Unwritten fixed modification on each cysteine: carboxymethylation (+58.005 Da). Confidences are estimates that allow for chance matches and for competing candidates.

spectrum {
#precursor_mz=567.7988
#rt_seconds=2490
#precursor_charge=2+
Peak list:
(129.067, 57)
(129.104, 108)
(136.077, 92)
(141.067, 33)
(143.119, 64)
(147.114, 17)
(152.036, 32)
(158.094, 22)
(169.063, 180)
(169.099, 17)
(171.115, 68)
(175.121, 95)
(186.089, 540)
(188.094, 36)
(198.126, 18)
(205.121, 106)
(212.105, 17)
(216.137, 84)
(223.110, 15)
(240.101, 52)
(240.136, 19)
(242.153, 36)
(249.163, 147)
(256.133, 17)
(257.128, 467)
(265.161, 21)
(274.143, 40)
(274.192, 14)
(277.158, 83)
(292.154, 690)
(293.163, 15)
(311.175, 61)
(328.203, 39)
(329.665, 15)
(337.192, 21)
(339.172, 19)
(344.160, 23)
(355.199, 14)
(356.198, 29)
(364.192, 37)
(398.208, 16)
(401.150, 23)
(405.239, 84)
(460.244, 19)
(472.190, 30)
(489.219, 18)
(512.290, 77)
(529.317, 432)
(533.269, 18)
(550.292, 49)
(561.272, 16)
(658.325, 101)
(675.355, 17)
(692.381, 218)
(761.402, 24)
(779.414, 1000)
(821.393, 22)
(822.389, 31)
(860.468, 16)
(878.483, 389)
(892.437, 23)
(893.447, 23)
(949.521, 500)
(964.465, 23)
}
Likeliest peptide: GQAVSYPASVR
Probability correct: 0.99
Chemical formula: C49H79N15O16
Calculated mass: 1133.5829 Da
Bond coverage: 7 of 10
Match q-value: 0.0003
Annotation: 136.08 = immonium Y, 158.09 = a2, 169.06 = b2-NH3, 169.10 = PA internal, 175.12 = y1, 186.09 = b2, 240.10 = b3-NH3, 256.13 = PAS internal, 257.13 = b3, 265.16 = y5 2+, 274.19 = y2, 328.20 = a4, 339.17 = b4-NH3, 355.20 = PASV internal, 356.20 = b4, 512.29 = y5-NH3, 529.32 = y5, 675.36 = y6-NH3, 692.38 = y6, 761.40 = y7-H2O, 779.41 = y7, 860.47 = y8-H2O, 878.48 = y8, 949.52 = y9
Probably co-isolated: VAAAYPGDVDR, charge 2, m/z 567.28; its peaks: 171.12 = b2, 242.15 = b3, 561.27 = y5, 658.33 = y6, 821.39 = y7

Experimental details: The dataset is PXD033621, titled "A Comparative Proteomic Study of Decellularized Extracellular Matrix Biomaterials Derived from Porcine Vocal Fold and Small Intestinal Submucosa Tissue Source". Origin (species): Sus scrofa. Recorded for this sample: material: small intestinal submucosa; treatment: decellularized (commercial). Cleaved with trypsin. Run on Orbitrap Fusion.